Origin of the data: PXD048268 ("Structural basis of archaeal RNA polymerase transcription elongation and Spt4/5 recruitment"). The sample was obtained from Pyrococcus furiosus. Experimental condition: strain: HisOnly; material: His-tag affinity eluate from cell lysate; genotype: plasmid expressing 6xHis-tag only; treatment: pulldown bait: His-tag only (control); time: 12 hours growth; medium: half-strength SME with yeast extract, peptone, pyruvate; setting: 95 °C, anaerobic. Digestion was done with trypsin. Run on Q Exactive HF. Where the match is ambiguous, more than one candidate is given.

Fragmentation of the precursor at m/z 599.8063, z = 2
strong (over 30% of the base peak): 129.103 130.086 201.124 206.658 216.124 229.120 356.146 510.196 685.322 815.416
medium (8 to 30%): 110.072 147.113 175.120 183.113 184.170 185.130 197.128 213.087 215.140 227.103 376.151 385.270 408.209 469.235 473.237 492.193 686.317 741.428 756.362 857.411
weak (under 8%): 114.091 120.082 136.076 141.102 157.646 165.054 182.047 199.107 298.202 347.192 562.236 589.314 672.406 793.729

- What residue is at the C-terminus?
  Lysine, i.e. K.

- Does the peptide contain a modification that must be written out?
  Nope.

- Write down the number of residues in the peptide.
  Residues: 10.

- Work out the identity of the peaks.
  y1-H2O	129.103
y1-NH3	130.086
imm(Y)	136.076
y1	147.113
a2	201.124
b2	229.120
int. PDY	376.151
y3	473.237
y5	685.322
y6	756.362
y7	857.411

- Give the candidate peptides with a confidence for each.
  IDITAPDYYK (confidence 99%)

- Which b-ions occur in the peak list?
  b2.

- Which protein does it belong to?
  Translation initiation factor 2 subunit alpha (eif2a, Q8U1R5), residues 226 to 235.

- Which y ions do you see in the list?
  y1, y3, y5, y6 and y7.